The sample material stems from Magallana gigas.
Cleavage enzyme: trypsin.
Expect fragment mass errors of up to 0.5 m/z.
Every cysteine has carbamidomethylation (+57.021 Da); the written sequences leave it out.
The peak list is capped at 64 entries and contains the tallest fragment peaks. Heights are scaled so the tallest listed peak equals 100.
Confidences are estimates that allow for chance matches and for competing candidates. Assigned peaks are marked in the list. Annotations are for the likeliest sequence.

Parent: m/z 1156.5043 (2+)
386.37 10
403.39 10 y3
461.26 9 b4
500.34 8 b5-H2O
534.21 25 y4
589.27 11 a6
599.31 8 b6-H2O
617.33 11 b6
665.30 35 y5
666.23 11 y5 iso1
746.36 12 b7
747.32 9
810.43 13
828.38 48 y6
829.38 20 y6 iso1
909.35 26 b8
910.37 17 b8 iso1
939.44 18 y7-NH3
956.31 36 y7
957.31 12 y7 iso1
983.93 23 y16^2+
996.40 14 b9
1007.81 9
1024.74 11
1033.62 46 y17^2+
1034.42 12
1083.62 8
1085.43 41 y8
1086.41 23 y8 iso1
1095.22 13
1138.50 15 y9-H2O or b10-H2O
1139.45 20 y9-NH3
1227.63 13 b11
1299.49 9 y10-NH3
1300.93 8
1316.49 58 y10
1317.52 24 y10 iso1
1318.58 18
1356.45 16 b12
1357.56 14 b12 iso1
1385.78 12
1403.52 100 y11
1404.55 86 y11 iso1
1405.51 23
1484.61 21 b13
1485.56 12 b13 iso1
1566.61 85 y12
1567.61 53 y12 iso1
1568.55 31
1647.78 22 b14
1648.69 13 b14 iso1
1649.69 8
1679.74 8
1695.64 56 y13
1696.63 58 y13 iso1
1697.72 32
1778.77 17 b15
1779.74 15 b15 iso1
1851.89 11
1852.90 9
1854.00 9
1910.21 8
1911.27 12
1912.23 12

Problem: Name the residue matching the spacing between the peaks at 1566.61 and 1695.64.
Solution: That is a gap of 129.03, so it matches glutamate (E) (residue mass 129.04).

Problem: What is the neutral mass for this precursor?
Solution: That works out to 2310.994 Da: (m/z − 1.00728) × 2.

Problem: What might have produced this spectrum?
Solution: {"FVVDGVEYSCAEQYMMQQK": "99%"}